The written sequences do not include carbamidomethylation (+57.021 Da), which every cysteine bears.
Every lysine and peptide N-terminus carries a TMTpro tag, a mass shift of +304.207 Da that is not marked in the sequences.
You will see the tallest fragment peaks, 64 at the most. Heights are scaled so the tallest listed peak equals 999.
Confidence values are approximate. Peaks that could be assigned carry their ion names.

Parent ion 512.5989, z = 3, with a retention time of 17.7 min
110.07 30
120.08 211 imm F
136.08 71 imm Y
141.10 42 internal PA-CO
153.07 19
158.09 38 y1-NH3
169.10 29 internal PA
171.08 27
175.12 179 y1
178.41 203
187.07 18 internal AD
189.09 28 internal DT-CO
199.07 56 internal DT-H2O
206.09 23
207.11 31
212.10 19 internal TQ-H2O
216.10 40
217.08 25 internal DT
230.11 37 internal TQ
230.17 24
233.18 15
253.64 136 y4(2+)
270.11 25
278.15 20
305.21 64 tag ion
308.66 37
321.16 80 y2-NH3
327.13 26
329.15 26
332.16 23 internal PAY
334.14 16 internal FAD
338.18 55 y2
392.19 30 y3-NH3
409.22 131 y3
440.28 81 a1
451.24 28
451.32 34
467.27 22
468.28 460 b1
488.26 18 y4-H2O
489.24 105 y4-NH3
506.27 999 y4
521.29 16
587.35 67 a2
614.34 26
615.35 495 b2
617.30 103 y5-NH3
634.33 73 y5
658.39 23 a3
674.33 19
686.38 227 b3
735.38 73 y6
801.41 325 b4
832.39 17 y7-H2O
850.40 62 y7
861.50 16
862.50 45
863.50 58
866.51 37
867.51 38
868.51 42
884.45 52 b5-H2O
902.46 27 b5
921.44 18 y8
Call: YFADTQPAYR (0.99)
PTMs: only the fixed ones
Formula: C65[13C]7H103N15[15N]2O20
Precursor mass error: +0.5 ppm
Matched intensity: 83%
Bonds covered: 9 of 9
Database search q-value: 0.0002
From protein: Volume-regulated anion channel subunit LRRC8A (LRRC8A, Q8IWT6)
Organism: Homo sapiens
Observed mass: 1534.775 Da

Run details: Sample species: Homo sapiens. The digestion used trypsin. The measurements used Orbitrap Fusion Lumos as the mass spectrometer and HCD for fragmentation.